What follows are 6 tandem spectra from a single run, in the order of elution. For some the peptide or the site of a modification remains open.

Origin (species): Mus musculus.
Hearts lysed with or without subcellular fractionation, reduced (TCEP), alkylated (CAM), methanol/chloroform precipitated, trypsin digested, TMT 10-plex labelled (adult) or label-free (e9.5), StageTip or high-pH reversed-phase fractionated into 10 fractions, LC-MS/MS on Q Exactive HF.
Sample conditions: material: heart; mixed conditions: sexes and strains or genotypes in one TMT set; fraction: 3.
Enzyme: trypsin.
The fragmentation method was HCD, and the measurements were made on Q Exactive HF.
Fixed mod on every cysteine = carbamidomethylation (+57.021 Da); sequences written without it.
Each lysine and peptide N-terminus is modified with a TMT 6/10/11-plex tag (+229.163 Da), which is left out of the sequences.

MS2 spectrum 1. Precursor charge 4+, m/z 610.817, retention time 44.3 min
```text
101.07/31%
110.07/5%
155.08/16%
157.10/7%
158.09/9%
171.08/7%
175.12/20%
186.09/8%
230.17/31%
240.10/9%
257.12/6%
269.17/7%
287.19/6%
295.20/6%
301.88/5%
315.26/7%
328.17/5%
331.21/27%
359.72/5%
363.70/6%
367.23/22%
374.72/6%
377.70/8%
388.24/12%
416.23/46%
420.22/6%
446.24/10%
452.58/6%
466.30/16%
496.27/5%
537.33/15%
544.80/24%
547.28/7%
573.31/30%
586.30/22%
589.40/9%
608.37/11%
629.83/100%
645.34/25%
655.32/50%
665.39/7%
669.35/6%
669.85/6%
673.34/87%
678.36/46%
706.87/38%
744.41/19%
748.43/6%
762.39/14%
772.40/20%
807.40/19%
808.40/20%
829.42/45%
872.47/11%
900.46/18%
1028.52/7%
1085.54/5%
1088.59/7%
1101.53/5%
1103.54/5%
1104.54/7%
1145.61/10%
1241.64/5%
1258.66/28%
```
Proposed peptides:
#1 GEP[Oxidation]GSVGAQGPP[Oxidation]GPSGEEGKR: likely, 75%
#2 none of these: long shot, 25%
Fragment matches: 629.83 (y10^2), 673.34 (b5), 655.32 (b5-18), 416.23 (b2), 678.36 (y11^2), 829.42 (b7), 706.87 (y12^2), 230.17 (intact tag), 101.07 (imm. Q), 573.31 (y9^2), 1258.66 (y10), 645.34 (a5), 544.80 (y8^2), 586.30 (b4), 175.12 (y1), 772.40 (b6), 744.41 (a6), 900.46 (b8), 155.08 (internal GP), 762.39 (y13-17^2), 388.24 (a2), 872.47 (a8), 1145.61 (y9), 589.40 (y3), 158.09 (y1-17), 186.09 (internal QG), 1028.52 (b9), 157.10 (internal VG), 171.08 (internal P[Oxidation]G), 1088.59 (y8), 295.20 (y3^2), 420.22 (y10^3), 669.85 (y11-17^2), 287.19 (b1), 452.58 (y11^3), 257.12 (internal GAQ), 669.35 (y11-18^2), 1085.54 (b10), 359.72 (y4^2), 1241.64 (y10-17), 496.27 (y7^2)

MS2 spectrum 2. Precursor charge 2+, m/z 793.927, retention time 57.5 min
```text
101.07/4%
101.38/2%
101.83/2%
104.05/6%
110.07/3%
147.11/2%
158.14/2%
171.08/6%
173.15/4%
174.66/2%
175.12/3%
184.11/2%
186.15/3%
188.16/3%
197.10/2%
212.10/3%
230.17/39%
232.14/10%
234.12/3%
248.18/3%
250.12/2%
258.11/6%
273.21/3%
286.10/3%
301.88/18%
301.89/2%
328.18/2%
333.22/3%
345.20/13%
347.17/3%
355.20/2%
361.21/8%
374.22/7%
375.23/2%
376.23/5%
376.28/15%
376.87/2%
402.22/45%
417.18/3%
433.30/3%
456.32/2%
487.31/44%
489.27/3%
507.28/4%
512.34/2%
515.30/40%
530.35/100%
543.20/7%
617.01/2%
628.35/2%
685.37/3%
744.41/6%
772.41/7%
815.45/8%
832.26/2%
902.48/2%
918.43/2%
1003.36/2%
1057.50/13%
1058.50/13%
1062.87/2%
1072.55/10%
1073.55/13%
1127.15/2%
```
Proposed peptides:
#1 DGIP[Oxidation]GSP[Oxidation]GDPGK: likely, 75%
#2 none of these: long shot, 25%
Fragment matches: 530.35 (y3), 402.22 (b2), 487.31 (a3), 515.30 (b3), 230.17 (intact tag), 376.28 (y1), 1058.50 (b9 13C), 1073.55 (y9 13C), 345.20 (b1), 1057.50 (b9), 1072.55 (y9), 815.45 (y6), 772.41 (b6), 543.20 (internal P[Oxidation]GSP[Oxidation]GD), 374.22 (a2), 258.11 (internal P[Oxidation]GS), 171.08 (internal P[Oxidation]G), 744.41 (a6), 685.37 (b5), 286.10 (internal P[Oxidation]GD), 433.30 (y2), 628.35 (b4), 902.48 (y7), 512.34 (y3-18)

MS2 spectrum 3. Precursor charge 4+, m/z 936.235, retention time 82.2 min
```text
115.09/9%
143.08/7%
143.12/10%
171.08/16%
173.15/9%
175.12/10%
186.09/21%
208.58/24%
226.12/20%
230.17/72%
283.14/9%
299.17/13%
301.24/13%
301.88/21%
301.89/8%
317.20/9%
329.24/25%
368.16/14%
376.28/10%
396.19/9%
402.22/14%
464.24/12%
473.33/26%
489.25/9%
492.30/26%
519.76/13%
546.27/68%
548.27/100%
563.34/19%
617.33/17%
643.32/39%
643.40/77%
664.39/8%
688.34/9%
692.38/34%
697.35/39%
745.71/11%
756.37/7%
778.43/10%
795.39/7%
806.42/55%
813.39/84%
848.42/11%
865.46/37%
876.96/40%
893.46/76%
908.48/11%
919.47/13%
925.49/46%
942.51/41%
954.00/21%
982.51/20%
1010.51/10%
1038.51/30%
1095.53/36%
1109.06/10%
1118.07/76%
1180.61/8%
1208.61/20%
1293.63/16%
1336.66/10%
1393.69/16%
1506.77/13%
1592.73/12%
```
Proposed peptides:
#1 GDSGPP[Oxidation]GPQGLQGIPGTGGPP[Oxidation]GENGKP[Oxidation]GEP[Oxidation]GPK: long shot, 35%
#2 GDSGPP[Oxidation]GPQGLQGIP[Oxidation]GTGGPPGENGKP[Oxidation]GEP[Oxidation]GPK: long shot, 35%
#3 none of these: long shot, 30%
Fragment matches for the first candidate: 813.39 (b7), 643.40 (y4), 230.17 (intact tag), 546.27 (b4), 925.49 (y7-17), 942.51 (y7), 876.96 (y13-17^2), 643.32 (b5), 1095.53 (b10), 1038.51 (b9), 473.33 (y2), 954.00 (y15-17^2), 982.51 (y16-17^2), 1208.61 (b11), 1393.69 (b13), 402.22 (b2), 299.17 (internal QGL), 1506.77 (b14), 1010.51 (a9), 376.28 (y1), 1336.66 (b12), 283.14 (internal GPQ), 396.19 (internal P[Oxidation]GPQ), 489.25 (b3), 1180.61 (a11), 795.39 (b7-18), 756.37 (b6)

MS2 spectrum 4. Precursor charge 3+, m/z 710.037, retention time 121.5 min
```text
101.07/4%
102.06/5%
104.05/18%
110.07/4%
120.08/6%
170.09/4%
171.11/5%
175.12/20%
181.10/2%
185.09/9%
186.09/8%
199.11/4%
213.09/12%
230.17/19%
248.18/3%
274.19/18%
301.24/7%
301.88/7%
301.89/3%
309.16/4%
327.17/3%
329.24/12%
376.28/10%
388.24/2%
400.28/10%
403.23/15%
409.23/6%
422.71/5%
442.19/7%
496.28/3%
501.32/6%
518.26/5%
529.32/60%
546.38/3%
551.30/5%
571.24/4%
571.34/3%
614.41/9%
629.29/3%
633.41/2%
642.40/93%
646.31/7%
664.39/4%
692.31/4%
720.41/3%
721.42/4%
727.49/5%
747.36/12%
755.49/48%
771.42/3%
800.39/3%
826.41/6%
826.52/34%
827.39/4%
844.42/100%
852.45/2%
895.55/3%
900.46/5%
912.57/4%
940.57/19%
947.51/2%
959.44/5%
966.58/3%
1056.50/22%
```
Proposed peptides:
#1 VAELLANMPDPTQDEVR as its M+1 isotope: near certain, 99%
Matched intensity: 87%; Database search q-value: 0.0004; Residues the ladder does not order: none
Fragment matches: 844.42 (y7), 642.40 (b4), 529.32 (b3), 755.49 (b5), 826.52 (b6), 1056.50 (y9), 175.12 (y1), 940.57 (b7), 230.17 (intact tag), 104.05 (imm. M), 274.19 (y2), 403.23 (y3), 329.24 (b1), 213.09 (internal PD), 747.36 (y6), 400.28 (b2), 185.09 (internal PD-28), 614.41 (a4), 186.09 (internal AN), 301.24 (a1), 646.31 (y5), 442.19 (internal DPTQ), 826.41 (y7-18), 501.32 (a3), 727.49 (a5), 959.44 (y8), 422.71 (y7^2), 518.26 (y4), 171.11 (internal PT-28), 102.06 (imm. E), 101.07 (imm. Q), 912.57 (a7), 827.39 (y7-17), 199.11 (internal PT), 309.16 (internal PTQ-18), 571.24 (internal PTQDE), 327.17 (internal PTQ), 629.29 (y5-17), 181.10 (internal PT-18)

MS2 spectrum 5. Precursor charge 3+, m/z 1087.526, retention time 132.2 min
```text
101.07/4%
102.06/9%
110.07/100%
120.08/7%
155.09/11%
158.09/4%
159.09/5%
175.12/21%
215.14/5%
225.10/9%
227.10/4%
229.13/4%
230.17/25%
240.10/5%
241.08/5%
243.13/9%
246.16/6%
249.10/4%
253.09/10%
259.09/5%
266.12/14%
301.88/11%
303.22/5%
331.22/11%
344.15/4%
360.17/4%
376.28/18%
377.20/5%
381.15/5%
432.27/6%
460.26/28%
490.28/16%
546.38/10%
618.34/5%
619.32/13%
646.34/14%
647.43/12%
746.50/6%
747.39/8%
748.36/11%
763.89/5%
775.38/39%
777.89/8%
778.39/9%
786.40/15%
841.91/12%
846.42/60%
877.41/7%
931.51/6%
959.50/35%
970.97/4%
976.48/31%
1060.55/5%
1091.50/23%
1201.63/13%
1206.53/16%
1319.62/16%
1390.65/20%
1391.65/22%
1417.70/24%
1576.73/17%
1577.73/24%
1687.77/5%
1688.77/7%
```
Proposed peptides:
#1 TEWEALELTDHQWALDDVEEELMAR as its M+2 isotope: near certain, 99%
Matched intensity: 87%; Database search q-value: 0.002; Residues the ladder does not order: E7-L8, T9-D10
Fragment matches: 110.07 (imm. H), 846.42 (b5), 775.38 (b4), 959.50 (b6), 976.48 (y8), 460.26 (b2), 230.17 (intact tag), 1577.73 (y13 13C), 1417.70 (b10), 1091.50 (y9), 1391.65 (y12 13C), 175.12 (y1), 1390.65 (y12), 1576.73 (y13), 490.28 (y4), 1319.62 (y11), 1206.53 (y10), 266.12 (internal HQ), 646.34 (b3), 619.32 (y5), 1201.63 (b8), 841.91 (b12^2), 748.36 (y6), 331.22 (b1), 253.09 (internal DH), 243.13 (internal LE), 225.10 (internal DH-28), 778.39 (b11^2 13C), 102.06 (imm. E), 777.89 (b11^2), 747.39 (a4), 877.41 (y7), 1688.77 (y14-17 13C), 931.51 (a6), 246.16 (y2), 432.27 (a2), 159.09 (imm. W), 1687.77 (y14-17), 303.22 (a1), 377.20 (y3), 259.09 (internal EE), 215.14 (internal LT), 381.15 (internal DHQ), 618.34 (a3), 241.08 (internal EE-18), 360.17 (y3-17), 344.15 (internal LDD), 101.07 (imm. Q), 229.13 (y2-17), 158.09 (y1-17)

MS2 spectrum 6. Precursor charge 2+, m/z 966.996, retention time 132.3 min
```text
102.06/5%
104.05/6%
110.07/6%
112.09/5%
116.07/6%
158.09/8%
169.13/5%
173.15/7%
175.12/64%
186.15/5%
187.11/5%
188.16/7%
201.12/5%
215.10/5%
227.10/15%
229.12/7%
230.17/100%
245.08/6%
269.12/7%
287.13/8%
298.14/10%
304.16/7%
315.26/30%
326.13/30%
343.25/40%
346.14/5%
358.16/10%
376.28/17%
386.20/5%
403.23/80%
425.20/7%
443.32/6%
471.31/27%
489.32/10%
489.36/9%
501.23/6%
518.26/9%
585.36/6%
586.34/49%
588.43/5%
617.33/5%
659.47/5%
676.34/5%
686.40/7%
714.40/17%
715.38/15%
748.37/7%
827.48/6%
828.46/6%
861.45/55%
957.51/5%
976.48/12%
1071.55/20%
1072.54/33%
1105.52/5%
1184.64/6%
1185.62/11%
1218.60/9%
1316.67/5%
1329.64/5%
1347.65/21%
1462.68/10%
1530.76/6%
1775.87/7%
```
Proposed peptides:
#1 LQN[Deamidated]EIEDLMVDVER: near certain, 99%
Matched intensity: 76%; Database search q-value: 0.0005; Residues the ladder does not order: none
Fragment matches: 230.17 (intact tag), 403.23 (y3), 175.12 (y1), 861.45 (y7), 586.34 (b3), 343.25 (b1), 1072.54 (b7), 315.26 (a1), 471.31 (b2), 1347.65 (y11), 715.38 (b4), 976.48 (y8), 1185.62 (b8), 1462.68 (y12), 358.16 (internal N[Deamidated]EI), 1218.60 (y10), 518.26 (y4), 287.13 (y2-17), 158.09 (y1-17), 229.12 (internal DL), 304.16 (y2), 748.37 (y6), 443.32 (a2), 245.08 (internal N[Deamidated]E), 828.46 (b5), 1530.76 (b11), 501.23 (y4-17), 104.05 (imm. M), 346.14 (internal MVD), 1105.52 (y9), 112.09 (imm. R-17), 617.33 (y5), 1329.64 (y11-18), 215.10 (internal VD), 1316.67 (b9), 201.12 (internal DL-28), 386.20 (y3-17), 187.11 (internal VD-28), 102.06 (imm. E), 957.51 (b6)